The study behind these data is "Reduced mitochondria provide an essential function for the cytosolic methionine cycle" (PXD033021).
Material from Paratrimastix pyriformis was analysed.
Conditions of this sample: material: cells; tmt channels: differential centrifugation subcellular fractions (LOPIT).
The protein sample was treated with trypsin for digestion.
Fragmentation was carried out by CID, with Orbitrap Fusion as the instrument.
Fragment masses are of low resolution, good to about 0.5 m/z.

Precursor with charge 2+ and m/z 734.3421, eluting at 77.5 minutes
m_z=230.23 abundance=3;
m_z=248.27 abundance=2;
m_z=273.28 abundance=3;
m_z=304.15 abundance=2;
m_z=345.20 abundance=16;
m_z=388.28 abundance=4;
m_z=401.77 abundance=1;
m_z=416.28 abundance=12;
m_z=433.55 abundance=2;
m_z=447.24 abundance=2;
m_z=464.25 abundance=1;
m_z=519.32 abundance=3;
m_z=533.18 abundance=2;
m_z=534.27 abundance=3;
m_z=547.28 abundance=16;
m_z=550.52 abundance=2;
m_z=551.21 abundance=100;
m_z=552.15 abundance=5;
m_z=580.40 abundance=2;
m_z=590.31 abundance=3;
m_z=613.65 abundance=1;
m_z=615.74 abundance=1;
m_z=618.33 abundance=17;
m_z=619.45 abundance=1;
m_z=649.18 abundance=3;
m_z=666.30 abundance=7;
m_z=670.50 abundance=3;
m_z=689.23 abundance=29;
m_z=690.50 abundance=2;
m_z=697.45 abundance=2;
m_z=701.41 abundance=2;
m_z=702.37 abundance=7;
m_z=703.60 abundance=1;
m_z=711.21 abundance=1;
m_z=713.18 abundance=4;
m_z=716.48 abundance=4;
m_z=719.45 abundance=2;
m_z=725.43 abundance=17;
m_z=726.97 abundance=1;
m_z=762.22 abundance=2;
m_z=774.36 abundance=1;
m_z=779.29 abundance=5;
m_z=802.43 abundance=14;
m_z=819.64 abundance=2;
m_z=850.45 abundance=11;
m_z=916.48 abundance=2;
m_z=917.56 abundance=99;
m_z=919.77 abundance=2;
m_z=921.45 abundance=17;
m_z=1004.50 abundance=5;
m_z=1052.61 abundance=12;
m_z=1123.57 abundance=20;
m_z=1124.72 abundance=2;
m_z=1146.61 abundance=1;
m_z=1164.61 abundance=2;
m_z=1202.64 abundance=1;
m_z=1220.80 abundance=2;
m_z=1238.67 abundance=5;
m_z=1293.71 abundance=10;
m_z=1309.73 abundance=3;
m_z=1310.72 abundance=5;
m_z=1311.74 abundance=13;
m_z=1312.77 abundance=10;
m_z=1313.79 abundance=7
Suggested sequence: [TMT6plex]-DAMAALDSC[Carbamidomethyl]ER
Confidence in the match: confident, 99%
Chemical formula: C55[13C]4H99N16[15N]O22S2; Precursor error: -0.0 ppm; Bonds covered: 10 of 10; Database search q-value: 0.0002; Species: Paratrimastix pyriformis; Measured neutral mass: 1466.670 Da; Order not shown by the fragments: none
Assigned peaks: 304.15 y2, 464.25 y3, 551.21 y4, 666.30 y5, 779.29 y6, 850.45 y7, 921.45 y8, 1052.61 y9, 1123.57 y10, 345.20 b1, 416.28 b2, 547.28 b3, 618.33 b4, 689.23 b5, 802.43 b6, 917.56 b7, 1004.50 b8, 1164.61 b9, 1293.71 b10, 447.24 y3-NH3, 534.27 y4-NH3, 649.18 y5-NH3, 388.28 a2, 519.32 a3, 590.31 a4, 725.43 precursor-H2O++, 552.15 y4 isotope, 619.45 b4 isotope, 1124.72 y10 isotope